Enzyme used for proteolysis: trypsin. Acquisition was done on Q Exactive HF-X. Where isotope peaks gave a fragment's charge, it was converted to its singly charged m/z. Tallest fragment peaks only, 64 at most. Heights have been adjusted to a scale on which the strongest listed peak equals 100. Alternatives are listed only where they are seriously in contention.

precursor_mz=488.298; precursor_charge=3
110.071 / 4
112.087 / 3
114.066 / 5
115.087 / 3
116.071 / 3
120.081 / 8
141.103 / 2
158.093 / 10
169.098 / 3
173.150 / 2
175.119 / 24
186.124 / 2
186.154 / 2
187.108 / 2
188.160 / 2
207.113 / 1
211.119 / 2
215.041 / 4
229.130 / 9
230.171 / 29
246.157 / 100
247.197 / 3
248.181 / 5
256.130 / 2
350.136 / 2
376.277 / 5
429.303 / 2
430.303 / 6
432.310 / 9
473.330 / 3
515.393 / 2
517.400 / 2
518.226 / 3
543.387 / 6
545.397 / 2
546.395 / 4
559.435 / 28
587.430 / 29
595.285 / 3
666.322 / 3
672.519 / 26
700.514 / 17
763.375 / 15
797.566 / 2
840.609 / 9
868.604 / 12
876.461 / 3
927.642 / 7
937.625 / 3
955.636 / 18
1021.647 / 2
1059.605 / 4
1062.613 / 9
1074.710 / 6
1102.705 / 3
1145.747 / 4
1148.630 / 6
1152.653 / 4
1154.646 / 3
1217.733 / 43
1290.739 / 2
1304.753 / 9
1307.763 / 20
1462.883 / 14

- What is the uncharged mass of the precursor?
  M = (m/z − 1.00728) × 3 = 1461.872 Da.

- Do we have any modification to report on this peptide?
  Yes, it is modified: a TMT 6/10/11-plex tag on the N-terminus and a TMT 6/10/11-plex tag on K1.

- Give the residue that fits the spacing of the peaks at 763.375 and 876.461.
  For a gap of 113.086, the match is leucine or isoleucine (L/I), with residue mass 113.084.

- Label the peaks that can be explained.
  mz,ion
112.087,Imm-R-NH3
120.081,Imm-F
141.103,int(PA-CO)
158.093,y1-NH3
169.098,int(PA)
175.119,y1
229.130,y2-NH3
230.171,whole tag
246.157,y2
256.130,int(PAS)
350.136,int(SFD)
518.226,int(PASFD)
559.435,a1
587.430,b1
595.285,y5
666.322,y6
672.519,a2
700.514,b2
763.375,y7
797.566,b3
840.609,a4
868.604,b4
876.461,y8
927.642,a5
937.625,b5-H2O
955.636,b5
1074.710,a6
1102.705,b6
1217.733,b7
1462.883,precursor

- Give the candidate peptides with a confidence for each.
  [TMT6plex]-K[TMT6plex]LPASFDAR
Posterior probability: 0.99

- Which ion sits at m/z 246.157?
  Peak at m/z 246.157, assigned y2: the last 2 residues (AR), charge 1+.

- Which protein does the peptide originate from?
  Cathepsin B (CTSB, P07858), residues 79 to 87.

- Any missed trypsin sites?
  Missed cleavage count: 1; located after K1.